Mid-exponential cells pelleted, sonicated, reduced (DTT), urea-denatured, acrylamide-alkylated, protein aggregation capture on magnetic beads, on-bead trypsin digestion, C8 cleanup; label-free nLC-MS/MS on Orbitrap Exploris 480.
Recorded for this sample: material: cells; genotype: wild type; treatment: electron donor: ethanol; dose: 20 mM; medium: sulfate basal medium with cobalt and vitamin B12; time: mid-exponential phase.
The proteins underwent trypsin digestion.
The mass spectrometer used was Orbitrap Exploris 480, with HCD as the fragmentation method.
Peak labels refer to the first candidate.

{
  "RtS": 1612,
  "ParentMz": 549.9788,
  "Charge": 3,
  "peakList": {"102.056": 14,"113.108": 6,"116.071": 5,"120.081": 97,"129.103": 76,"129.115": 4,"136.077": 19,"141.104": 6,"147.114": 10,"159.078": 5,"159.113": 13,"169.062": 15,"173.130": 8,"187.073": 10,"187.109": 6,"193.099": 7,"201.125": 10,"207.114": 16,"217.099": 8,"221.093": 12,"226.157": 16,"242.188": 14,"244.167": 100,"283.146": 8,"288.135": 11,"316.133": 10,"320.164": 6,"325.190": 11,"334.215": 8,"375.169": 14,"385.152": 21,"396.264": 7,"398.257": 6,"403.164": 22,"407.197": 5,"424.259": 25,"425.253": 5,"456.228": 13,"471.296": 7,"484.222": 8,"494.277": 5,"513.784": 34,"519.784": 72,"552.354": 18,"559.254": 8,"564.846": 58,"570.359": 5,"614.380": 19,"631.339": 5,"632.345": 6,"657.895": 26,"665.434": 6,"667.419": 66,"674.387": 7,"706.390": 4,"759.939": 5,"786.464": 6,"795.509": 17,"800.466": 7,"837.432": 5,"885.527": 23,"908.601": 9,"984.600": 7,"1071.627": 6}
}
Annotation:
244.167: y(2)
120.081: imm(F)
129.103: y(1)-H2O
667.419: y(7)
564.846: y(11)++
657.895: y(13)++
424.259: int PVGAV
403.164: b(4)-H2O
614.380: y(12)++
136.077: imm(Y)
795.509: y(8)
226.157: y(2)-H2O
169.062: b(2)-H2O
102.056: a(1)
242.188: int LK
159.113: int SV-CO
221.093: int GY
325.190: int PVGA
147.114: y(1)
187.073: b(2)
316.133: b(3)-H2O
908.601: y(9)
559.254: b(6)-H2O
334.215: y(7)++
471.296: y(5)
396.264: y(4)-H2O
193.099: int GY-CO
398.257: y(8)++
320.164: int VGY
187.109: int SV
759.939: y(15)++
407.197: int SVGY
570.359: y(6)
159.078: a(2)
Peptide call: EGFSVGYLKPVGAVPK - 0.99
PTMs: none
Calculated mass: 1646.9032 Da
Intensity explained: 67%
Protein match: DRTGG domain-containing protein (C3Y92_14175, A0A4P6HNG3)
Position in protein: 29-44